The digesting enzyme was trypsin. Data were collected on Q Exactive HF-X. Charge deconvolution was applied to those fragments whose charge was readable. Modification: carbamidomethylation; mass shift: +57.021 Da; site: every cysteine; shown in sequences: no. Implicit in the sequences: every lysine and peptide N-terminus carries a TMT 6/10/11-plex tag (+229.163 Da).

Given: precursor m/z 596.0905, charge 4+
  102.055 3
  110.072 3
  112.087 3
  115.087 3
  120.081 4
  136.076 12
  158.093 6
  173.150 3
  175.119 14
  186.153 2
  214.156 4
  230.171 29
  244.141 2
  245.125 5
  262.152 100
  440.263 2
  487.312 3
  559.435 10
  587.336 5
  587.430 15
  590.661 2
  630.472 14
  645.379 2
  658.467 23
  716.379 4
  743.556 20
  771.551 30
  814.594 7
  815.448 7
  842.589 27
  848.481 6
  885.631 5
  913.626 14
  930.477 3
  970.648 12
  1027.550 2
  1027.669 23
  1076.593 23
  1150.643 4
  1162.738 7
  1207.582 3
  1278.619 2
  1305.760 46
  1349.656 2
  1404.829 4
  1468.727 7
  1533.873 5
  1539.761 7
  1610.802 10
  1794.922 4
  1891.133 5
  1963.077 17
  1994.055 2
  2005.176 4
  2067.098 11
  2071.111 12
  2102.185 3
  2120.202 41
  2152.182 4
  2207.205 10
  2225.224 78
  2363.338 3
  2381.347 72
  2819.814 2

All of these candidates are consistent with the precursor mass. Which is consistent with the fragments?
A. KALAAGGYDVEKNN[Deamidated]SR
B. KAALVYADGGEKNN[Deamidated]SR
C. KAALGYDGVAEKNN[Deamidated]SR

Option A, KALAAGGYDVEKNN[Deamidated]SR.

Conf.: 0.99
Assignments: 102.055: imm. E, 112.087: imm. R-NH3, 136.076: imm. Y, 158.093: y1-NH3, 175.119: y1, 230.171: intact tag, 244.141: y2-H2O, 245.125: y2-NH3, 262.152: y2, 487.312: internal EK, 559.435: a1, 587.336: internal KNN[Deamidated], 587.430: b1, 630.472: a2, 658.467: b2, 716.379: internal EKNN[Deamidated], 743.556: a3, 771.551: b3, 814.594: a4, 842.589: b4, 848.481: y5, 885.631: a5, 913.626: b5, 970.648: b6, 1027.669: b7, 1076.593: y7, 1305.760: b9, 1404.829: b10, 1468.727: y11, 1533.873: b11, 1539.761: y12, 1610.802: y13, 1794.922: y15, 1891.133: b12, 2005.176: b13, 2102.185: b14-H2O, 2120.202: b14, 2381.347: parent